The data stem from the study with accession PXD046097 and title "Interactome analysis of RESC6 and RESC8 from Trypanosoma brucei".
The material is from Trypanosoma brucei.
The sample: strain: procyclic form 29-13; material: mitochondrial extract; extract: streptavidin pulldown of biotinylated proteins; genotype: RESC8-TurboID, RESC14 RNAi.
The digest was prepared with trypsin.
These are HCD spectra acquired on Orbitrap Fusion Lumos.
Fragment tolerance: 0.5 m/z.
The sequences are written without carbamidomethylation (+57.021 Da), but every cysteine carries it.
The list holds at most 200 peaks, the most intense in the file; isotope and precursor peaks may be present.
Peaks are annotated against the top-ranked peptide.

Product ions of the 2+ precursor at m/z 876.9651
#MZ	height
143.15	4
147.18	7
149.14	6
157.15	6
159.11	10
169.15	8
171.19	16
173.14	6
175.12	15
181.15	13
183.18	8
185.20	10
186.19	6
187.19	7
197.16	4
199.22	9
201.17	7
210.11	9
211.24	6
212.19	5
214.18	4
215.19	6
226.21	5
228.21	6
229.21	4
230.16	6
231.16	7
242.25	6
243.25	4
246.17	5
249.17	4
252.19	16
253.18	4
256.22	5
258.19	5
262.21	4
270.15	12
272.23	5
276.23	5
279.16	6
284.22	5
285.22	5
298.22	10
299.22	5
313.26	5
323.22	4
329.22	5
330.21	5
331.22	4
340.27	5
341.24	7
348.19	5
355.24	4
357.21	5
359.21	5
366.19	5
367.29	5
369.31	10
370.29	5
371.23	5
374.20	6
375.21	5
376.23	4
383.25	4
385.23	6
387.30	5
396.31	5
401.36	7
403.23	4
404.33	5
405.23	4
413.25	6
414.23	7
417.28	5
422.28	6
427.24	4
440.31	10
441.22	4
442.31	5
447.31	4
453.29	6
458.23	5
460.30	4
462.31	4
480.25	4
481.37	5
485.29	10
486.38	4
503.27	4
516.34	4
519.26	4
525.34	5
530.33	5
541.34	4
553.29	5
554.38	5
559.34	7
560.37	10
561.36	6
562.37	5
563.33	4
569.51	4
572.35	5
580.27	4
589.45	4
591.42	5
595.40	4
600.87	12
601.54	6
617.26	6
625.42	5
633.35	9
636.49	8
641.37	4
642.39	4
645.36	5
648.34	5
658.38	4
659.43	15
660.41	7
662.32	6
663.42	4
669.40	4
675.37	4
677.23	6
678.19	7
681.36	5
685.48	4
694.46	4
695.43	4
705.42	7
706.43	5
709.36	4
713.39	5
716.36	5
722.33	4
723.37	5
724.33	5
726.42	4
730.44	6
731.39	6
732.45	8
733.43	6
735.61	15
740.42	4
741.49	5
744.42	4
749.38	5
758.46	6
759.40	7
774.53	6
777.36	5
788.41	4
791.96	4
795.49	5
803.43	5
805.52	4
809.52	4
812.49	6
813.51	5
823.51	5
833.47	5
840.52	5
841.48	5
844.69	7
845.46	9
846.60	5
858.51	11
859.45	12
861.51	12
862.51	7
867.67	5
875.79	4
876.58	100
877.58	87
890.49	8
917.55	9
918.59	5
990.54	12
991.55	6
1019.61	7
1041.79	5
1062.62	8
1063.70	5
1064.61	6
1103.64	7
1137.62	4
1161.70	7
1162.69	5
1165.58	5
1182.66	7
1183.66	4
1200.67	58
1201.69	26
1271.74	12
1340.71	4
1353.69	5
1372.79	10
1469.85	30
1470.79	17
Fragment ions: 143.15 a2, 157.15 y1-H2O, 171.19 b2, 175.12 y1, 228.21 y2-H2O, 246.17 y2, 256.22 a3, 284.22 b3, 417.28 y4, 525.34 a6, 530.33 y5, 641.37 y6-H2O, 659.43 y6, 660.41 y6 13C, 774.53 y7, 791.96 y15++, 861.51 y8, 862.51 y8 13C, 990.54 y9, 991.55 y9 13C, 1103.64 y10, 1182.66 y11-H2O, 1200.67 y11, 1201.69 y11 13C, 1271.74 y12, 1372.79 y13, 1469.85 y14, 1470.79 y14 13C
Leading candidate: VAIPTAPLESDEINGAR, very strong
Chemical formula: C75H125N21O27 | Backbone bonds with an ion: 14 of 16 | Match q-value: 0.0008 | Protein: Kinesin, putative (Tb07.2F2.620, Q57VI2) | Protein positions: 425-441 | Taxon: Trypanosoma brucei | Measured neutral mass: 1751.916 Da | Order taken from the database: V1-A2, N14-G15